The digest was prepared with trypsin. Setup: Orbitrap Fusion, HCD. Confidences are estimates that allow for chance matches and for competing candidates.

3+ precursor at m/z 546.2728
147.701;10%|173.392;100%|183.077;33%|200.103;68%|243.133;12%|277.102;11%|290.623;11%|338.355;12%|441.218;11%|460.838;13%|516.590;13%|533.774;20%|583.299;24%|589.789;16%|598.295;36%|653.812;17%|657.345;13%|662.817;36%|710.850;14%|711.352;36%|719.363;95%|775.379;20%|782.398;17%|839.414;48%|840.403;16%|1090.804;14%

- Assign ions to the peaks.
  b2-17 = 183.08 | b2 = 200.10 | internal LE = 243.13 | y3 = 441.22 | y10^2 = 533.77 | y5 = 583.30 | y11-17^2 = 589.79 | y11^2 = 598.30 | y12-18^2 = 653.81 | y12^2 = 662.82 | y13-17^2 = 710.85 | y6 = 711.35 | y13^2 = 719.36 | y7 = 782.40 | y8 = 839.41

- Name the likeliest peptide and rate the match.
  AQLEENLGAQAAHER
Conf.: very high, 99%
Other contenders: none found